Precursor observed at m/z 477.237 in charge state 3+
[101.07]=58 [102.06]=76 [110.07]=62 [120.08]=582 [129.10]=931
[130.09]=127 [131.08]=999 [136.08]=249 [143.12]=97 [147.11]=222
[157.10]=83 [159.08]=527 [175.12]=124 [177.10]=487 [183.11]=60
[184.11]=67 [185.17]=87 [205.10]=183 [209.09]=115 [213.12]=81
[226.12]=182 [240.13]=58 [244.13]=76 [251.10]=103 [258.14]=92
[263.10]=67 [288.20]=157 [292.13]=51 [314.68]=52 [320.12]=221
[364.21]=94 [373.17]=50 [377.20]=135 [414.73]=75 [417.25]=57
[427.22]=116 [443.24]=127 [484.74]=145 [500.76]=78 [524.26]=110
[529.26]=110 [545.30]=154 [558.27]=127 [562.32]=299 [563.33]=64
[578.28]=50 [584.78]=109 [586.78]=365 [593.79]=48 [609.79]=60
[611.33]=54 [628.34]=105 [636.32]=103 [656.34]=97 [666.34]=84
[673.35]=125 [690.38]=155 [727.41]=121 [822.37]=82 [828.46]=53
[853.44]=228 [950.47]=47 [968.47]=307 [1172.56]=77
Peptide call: SAVGFDYQGKTEK (prob. 0.99)
Modified residues: none
Theoretical neutral mass: 1428.6885 Da
Explained intensity: 70%
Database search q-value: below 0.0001
From protein: Src substrate cortactin (CTTN, Q14247)
Protein positions: 172-184
Taxon: Homo sapiens
Measured neutral mass: 1428.689 Da
Fragment matches: 131.08 -> a2, 129.10 -> y1-H2O, 120.08 -> Imm-F, 159.08 -> b2, 177.10 -> int. GF-CO, 586.78 -> y10(2+), 968.47 -> y8, 562.32 -> y5, 136.08 -> Imm-Y, 853.44 -> y7, 147.11 -> y1, 320.12 -> int. GFD, 205.10 -> int. GF, 690.38 -> y6, 484.74 -> y8(2+), 377.20 -> y3, 558.27 -> y9(2+), 130.09 -> y1-NH3, 673.35 -> y6-NH3, 427.22 -> y7(2+), 636.32 -> y11(2+), 258.14 -> b3, 157.10 -> int. VG, 1172.56 -> y10, 102.06 -> Imm-E, 263.10 -> int. FD, 101.07 -> Imm-Q, 240.13 -> b3-H2O, 292.13 -> int. YQ

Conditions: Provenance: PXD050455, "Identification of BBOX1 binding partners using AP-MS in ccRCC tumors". Organism: Homo sapiens. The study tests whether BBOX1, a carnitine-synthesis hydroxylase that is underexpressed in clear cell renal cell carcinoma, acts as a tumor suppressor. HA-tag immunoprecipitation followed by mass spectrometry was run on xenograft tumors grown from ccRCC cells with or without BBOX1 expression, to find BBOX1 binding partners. Experimental condition: material: cell-derived xenograft tumor; extract: HA-agarose immunoprecipitate, tryptic digest. For digestion, trypsin was used. Instrument: Q Exactive HF, HCD.